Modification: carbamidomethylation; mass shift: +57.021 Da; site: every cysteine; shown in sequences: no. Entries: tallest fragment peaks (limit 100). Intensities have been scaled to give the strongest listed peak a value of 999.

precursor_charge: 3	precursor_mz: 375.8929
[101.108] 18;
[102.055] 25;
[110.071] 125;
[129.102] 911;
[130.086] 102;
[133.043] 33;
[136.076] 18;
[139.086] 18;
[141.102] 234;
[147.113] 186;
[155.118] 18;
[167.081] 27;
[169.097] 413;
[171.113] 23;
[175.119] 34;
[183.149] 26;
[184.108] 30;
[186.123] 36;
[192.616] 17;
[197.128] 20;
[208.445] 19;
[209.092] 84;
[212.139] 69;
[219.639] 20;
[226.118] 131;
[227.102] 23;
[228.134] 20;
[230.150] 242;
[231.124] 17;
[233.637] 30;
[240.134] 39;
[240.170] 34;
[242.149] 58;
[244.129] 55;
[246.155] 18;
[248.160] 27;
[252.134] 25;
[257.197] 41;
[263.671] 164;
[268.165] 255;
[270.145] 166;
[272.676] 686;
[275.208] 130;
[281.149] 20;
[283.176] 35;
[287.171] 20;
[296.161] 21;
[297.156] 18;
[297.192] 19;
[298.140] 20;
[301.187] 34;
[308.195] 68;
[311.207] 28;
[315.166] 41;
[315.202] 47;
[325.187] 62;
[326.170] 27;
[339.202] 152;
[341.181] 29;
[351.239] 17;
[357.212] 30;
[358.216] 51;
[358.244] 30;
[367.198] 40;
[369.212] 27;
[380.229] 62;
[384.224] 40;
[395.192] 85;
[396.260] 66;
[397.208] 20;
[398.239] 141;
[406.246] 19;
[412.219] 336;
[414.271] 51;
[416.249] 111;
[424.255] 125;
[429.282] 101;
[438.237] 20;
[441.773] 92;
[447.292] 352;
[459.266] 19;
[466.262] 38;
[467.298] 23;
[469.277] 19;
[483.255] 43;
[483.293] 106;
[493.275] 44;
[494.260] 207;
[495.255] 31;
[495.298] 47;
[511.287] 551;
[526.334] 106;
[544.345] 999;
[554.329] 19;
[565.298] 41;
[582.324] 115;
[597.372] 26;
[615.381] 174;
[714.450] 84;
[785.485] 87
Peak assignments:
immonium K: 101.108
y1-H2O: 129.102
y1-NH3: 130.086
int(PA-CO): 141.102
y1: 147.113
int(PA): 169.097
int(AV): 171.113
int(TK-H2O): 212.139
b2-H2O: 226.118
b2-NH3: 227.102
int(TK): 230.150
int(APA): 240.134
int(AVA): 242.149
b2: 244.129
int(PAT-H2O): 252.134
y2-H2O: 257.197
y5-H2O++: 263.671
int(PAV): 268.165
int(PAT): 270.145
y5++: 272.676
y2: 275.208
int(ATK-H2O): 283.176
int(KPA): 297.192
int(ATK): 301.187
y6++: 308.195
int(PAVA): 339.202
b3: 341.181
y3-H2O: 358.244
b8-NH3++: 367.198
a4: 384.224
b4-NH3: 395.192
int(KPAV): 396.260
int(PATK): 398.239
b4: 412.219
y4-H2O: 429.282
y9++: 441.773
y4: 447.292
a5: 483.293
b5-H2O: 493.275
b5-NH3: 494.260
b5: 511.287
y5-H2O: 526.334
y5: 544.345
a6: 554.329
b6-NH3: 565.298
b6: 582.324
y6-H2O: 597.372
y6: 615.381
y7: 714.450
y8: 785.485
Potential peptides: {"DKPAVAPATKK": "99%"}
Mods: none | Mass error: +1.3 ppm | Matched intensity: 82% | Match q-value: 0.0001 | Organism: Homo sapiens | Measured neutral mass: 1124.657 Da

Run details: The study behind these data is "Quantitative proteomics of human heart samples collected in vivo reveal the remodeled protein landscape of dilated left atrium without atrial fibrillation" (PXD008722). Taxonomy: Homo sapiens. Sample details: material: right atrium biopsy; clinical group: mitral valve regurgitation; fraction: 8. Proteins were digested with trypsin. Instrument = Q Exactive; fragmentation = HCD.